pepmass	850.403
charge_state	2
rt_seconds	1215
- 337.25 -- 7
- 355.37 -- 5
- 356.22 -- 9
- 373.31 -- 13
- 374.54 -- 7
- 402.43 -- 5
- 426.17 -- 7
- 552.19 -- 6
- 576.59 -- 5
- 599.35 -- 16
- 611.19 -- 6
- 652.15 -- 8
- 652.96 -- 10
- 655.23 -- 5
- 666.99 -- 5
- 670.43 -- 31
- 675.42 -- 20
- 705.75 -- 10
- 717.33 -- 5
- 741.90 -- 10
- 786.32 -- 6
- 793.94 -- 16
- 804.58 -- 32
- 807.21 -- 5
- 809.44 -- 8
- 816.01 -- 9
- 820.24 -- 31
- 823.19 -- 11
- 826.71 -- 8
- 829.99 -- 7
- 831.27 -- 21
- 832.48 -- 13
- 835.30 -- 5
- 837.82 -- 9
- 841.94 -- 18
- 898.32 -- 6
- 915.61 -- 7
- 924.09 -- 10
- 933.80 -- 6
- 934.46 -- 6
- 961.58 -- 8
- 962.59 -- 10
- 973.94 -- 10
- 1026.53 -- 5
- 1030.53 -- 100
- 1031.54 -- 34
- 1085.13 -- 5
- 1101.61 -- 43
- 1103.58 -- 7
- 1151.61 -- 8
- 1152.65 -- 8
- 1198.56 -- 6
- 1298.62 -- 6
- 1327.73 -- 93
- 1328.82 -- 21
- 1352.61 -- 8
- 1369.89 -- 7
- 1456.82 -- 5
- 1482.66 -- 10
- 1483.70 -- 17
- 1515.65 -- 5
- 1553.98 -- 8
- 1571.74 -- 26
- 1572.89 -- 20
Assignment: KDEPEAPEEGSEALAK, almost certain
Mods: none | Molecular formula: C71H114N18O30 | Intensity explained: 59% | Species: Eubacterium limosum
Fragment annotation: 355.37 b3-H2O, 356.22 b3-NH3, 373.31 b3, 402.43 y4, 599.35 b5, 670.43 b6, 675.42 y7, 741.90 b14++, 804.58 y8, 915.61 y9-H2O, 1030.53 y10, 1031.54 y10 M+1, 1101.61 y11, 1151.61 b11-H2O, 1298.62 b12, 1327.73 y13, 1328.82 y13 M+1, 1352.61 b13-NH3, 1456.82 y14, 1482.66 b14, 1571.74 y15, 1572.89 y15 M+1

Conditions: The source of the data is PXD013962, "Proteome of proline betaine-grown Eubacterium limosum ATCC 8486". Taxonomy: Eubacterium limosum. Sample details: strain: ATCC 8486; material: cells; medium: defined medium with 50 mM proline betaine; treatment: growth substrate proline betaine. Proteins were subjected to digestion with trypsin. The data come from Orbitrap Fusion. Fragment m/z values are accurate only to about 0.5.